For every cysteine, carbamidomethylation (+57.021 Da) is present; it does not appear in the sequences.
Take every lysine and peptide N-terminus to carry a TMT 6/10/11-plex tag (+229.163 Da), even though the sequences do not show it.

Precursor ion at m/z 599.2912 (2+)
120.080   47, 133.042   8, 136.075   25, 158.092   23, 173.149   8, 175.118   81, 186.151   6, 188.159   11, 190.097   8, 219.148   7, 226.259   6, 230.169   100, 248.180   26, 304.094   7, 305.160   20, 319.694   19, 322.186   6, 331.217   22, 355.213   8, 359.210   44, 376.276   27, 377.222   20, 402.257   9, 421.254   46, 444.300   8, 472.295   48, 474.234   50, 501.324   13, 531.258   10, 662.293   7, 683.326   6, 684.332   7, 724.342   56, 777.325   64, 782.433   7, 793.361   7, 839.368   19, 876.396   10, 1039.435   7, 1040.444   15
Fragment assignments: imm F 120.08 | y1-NH3 158.09 | y1 175.12 | intact tag 230.17 | internal N[Deamidated]GM 304.09 | y2-NH3 305.16 | y2 322.19 | a1 331.22 | b1 359.21 | y3 421.25 | b2 474.23 | b3 531.26 | b4 662.29 | y6 724.34 | b5 777.33 | y7 839.37 | b6 876.40
ID: EN[Deamidated]GMDVFR (prob. 0.99)
Formula: C48[13C]4H81N12[15N]O17S; Precursor error: -1.7 ppm; Matched intensity: 67%; Cleavages seen: 7 of 7; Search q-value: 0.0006; From protein: Pyruvate carboxylase, mitochondrial (PC, P11498); Observed mass: 1196.568 Da; Order not shown by the fragments: none

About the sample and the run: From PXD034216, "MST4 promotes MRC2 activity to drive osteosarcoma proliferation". This sample is of Homo sapiens origin. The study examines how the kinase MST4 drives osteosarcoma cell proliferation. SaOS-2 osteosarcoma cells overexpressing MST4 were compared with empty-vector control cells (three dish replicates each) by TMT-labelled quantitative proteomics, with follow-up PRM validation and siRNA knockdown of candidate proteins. The sample: strain: SaOS-2; material: osteosarcoma cells; tmt mix: MST4 overexpression and empty vector control, three replicates each. Proteins were subjected to digestion with trypsin. Measured on Orbitrap Fusion (HCD).